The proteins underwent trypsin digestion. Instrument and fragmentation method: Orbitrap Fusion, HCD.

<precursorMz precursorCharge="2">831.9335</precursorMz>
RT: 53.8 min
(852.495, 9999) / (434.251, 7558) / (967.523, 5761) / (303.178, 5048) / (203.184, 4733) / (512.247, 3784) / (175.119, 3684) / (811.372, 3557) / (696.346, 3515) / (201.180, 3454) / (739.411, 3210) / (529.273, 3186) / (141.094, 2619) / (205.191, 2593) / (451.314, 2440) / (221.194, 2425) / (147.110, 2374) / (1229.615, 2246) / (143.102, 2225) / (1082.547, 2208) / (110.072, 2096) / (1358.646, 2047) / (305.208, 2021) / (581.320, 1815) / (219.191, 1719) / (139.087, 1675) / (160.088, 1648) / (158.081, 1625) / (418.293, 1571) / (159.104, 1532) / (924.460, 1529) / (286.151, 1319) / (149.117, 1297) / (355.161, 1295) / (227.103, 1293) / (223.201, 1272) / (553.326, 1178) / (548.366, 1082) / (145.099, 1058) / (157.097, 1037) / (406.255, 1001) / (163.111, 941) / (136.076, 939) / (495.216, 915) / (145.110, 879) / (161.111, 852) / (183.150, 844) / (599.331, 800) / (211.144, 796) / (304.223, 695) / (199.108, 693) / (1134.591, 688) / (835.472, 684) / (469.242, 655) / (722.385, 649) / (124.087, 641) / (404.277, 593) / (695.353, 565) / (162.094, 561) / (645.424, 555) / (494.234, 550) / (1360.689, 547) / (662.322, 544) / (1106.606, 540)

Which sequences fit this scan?
- (itraq8)-EFDDLPLPEQR	very strong

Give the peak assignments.
852.495 y(7) | 434.251 b(1) | 967.523 y(8) | 303.178 y(2) | 512.247 y(4)-NH3 | 175.119 y(1) | 811.372 b(4) | 696.346 b(3) | 739.411 y(6) | 529.273 y(4) | 1229.615 y(10) | 1082.547 y(9) | 581.320 b(2) | 924.460 b(5) | 286.151 y(2)-NH3 | 355.161 internal-PEQ | 227.103 internal-PE | 553.326 a(2) | 406.255 a(1) | 183.150 internal-LP-CO | 211.144 internal-LP | 199.108 internal-PE-CO | 1134.591 b(7) | 835.472 y(7)-NH3 | 722.385 y(6)-NH3 | 1360.689 b(9) | 1106.606 a(7)

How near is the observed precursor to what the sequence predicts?
Computed m/z 831.9357, giving -2.6 ppm error.